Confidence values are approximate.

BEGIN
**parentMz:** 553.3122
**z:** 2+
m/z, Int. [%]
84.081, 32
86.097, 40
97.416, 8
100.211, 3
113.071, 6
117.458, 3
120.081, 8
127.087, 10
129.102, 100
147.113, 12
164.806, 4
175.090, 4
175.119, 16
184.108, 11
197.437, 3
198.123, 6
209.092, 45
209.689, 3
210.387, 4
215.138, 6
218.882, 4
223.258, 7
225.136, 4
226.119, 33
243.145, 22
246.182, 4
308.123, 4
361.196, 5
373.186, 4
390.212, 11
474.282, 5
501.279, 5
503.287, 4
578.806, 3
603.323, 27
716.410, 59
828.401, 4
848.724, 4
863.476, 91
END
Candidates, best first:
* NKFIELWR | firm
PTMs: none | Taxon: Nitrososphaera viennensis | Order not shown by the fragments: N1-K2
Peaks accounted for: 84.081 -> imm. K-NH3 | 86.097 -> imm. L/I | 120.081 -> imm. F | 175.119 -> y1+ | 225.136 -> b2-H2O+ | 226.119 -> b2-NH3+ | 243.145 -> b2+ | 361.196 -> y2+ | 373.186 -> b3-NH3+ | 390.212 -> b3+ | 474.282 -> y3+ | 503.287 -> int(FIEL) | 603.323 -> y4+ | 716.410 -> y5+ | 863.476 -> y6+

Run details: Origin (species): Nitrososphaera viennensis EN76. The sample: strain: EN76; material: cells; treatment: copper limitation (TETA chelator); time: 13 days; extract: TRIzol protein extract. Digest: trypsin. Tandem mass spectra were obtained on Q Exactive Plus. The software merged each recognised isotope cluster into one peak at charge 1.